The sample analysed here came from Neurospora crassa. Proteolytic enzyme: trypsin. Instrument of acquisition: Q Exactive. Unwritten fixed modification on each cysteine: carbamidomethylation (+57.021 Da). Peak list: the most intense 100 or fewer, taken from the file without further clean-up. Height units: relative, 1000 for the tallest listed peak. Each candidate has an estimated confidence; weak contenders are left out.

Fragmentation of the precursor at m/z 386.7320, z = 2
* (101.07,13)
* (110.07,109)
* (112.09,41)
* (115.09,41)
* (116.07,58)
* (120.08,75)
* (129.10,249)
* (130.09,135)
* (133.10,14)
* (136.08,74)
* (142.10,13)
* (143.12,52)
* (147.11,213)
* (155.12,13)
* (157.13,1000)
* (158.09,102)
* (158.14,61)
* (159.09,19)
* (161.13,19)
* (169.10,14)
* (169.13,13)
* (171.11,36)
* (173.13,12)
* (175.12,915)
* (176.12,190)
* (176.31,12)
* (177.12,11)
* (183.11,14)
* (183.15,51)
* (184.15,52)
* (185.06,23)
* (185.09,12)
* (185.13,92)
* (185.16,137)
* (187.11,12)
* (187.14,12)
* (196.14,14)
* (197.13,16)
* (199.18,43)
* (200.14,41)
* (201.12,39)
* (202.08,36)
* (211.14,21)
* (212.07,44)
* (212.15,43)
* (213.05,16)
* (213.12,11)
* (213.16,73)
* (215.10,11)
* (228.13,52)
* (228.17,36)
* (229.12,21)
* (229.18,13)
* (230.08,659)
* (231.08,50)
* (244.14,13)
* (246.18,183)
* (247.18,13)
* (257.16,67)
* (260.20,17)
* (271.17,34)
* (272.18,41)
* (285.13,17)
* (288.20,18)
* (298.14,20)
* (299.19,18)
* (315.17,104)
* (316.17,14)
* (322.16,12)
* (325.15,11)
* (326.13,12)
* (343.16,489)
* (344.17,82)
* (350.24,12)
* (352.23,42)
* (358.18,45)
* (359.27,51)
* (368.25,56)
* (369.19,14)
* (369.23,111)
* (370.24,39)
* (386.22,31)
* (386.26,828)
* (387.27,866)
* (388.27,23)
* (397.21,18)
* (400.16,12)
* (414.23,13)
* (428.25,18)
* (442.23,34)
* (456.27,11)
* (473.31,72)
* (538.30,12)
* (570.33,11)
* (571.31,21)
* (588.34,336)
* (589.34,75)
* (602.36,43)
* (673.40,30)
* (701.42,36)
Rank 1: AIDNLVK (strong)
Modifications: none
Calculated mass: 771.4491 Da
Precursor mass error: +0.5 ppm
Precursor neutral mass: 771.449 Da
Order not fixed by the main ion series: none
Fragment ions: 129.10 [y1-18] | 130.09 [y1-17] | 147.11 [y1] | 157.13 [a2] | 158.14 [a2 13C] | 185.13 [b2] | 228.17 [y2-18] | 229.18 [y2-18 13C] | 246.18 [y2] | 247.18 [y2 13C] | 343.16 [internal IDN] | 344.17 [internal IDN 13C] | 359.27 [y3] | 442.23 [internal DNLV] | 473.31 [y4] | 570.33 [y5-18] | 571.31 [y5-17] | 588.34 [y5] | 589.34 [y5 13C] | 701.42 [y6]